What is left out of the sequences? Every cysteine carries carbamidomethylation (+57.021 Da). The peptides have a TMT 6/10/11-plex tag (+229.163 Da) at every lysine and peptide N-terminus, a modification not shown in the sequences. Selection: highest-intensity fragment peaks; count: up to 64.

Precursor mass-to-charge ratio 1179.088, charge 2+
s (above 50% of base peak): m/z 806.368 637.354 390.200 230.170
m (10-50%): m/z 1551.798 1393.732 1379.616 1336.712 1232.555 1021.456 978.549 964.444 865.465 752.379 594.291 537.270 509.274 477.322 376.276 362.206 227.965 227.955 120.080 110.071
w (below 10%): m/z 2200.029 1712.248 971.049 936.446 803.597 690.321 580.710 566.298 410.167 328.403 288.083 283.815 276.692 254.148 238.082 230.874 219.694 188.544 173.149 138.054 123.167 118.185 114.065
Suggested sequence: CFGPDGTGPNFILDCTK
Estimated confidence: firm, 99%
Modified residues: only the fixed ones; Elemental formula: C98[13C]8H163N23[15N]2O31S2; Theoretical neutral mass: 2356.1597 Da; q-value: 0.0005; Protein: Eukaryotic translation elongation factor 2 (eEF2, P13060); Residues: 637-653; Protein's organism: Drosophila melanogaster; Observed mass: 2356.161 Da; Termini: one end was not made by the enzyme; Order not shown by the fragments: P4-D5, G6-T7, P9-N10
Assignments: Imm-F (120.080) | cleaved tag (230.170) | a1 (362.206) | y1 (376.276) | b1 (390.200) | y2 (477.322) | a2 (509.274) | b2 (537.270) | a3 (566.298) | b3 (594.291) | y3 (637.354) | y4 (752.379) | b5 (806.368) | y5 (865.465) | a7 (936.446) | b7 (964.444) | y6 (978.549) | b8 (1021.456) | b10 (1232.555) | y9 (1336.712) | b11 (1379.616) | y10 (1393.732) | y12 (1551.798)

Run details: The sample material stems from Drosophila melanogaster. Sample details: material: embryos; time: 18-24 h after egg laying; extract: anti-HA immunoprecipitation; mixed conditions: BRWD3-HA IP and Oregon-R control IP, 3 replicates each. The digesting enzyme was trypsin. Acquisition details: instrument Orbitrap Fusion, fragmentation HCD.